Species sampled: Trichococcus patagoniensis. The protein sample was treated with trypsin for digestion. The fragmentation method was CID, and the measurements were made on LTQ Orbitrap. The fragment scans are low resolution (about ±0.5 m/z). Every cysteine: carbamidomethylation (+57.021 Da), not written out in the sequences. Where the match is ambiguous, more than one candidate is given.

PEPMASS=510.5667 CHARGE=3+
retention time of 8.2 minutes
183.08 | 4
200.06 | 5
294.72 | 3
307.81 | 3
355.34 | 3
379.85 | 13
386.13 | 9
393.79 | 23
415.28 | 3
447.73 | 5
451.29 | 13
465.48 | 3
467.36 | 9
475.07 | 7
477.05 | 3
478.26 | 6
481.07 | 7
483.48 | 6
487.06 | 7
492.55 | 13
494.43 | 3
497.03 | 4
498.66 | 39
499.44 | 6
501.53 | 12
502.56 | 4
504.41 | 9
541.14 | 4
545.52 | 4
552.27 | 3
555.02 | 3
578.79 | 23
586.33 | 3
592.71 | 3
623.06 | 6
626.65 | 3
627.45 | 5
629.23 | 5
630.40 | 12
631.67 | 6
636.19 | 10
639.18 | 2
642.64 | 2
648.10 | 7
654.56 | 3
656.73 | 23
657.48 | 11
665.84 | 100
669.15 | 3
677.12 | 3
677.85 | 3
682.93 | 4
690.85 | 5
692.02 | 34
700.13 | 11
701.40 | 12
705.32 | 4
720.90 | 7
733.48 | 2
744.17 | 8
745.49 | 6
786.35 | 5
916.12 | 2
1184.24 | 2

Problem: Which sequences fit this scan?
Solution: AQADKDDYAHHMK
Reliability: 0.99

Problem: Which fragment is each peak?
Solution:
m/z 415.28: y3
m/z 552.27: y4
m/z 786.35: y6
m/z 393.79: y6^2
m/z 451.29: y7^2
m/z 630.40: y10^2
m/z 665.84: y11^2
m/z 200.06: b2
m/z 386.13: b4
m/z 629.23: b6
m/z 744.17: b7
m/z 692.02: b12^2
m/z 656.73: y11-H2O^2
m/z 183.08: b2-NH3

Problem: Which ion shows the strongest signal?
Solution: What appears at m/z 665.84 is y11^2, namely the last 11 residues (ADKDDYAHHMK), charge 2+.

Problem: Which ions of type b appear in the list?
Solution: b2, b4, b6, b7 and b12.

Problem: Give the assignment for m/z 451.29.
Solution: The signal at m/z 451.29 corresponds to y7^2, namely the last 7 residues (DYAHHMK), charge 2+.

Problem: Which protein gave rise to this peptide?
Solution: tRNA uridine 5-carboxymethylaminomethyl modification enzyme MnmG (mnmG, A0A2T5IIG2), residues 99 to 111.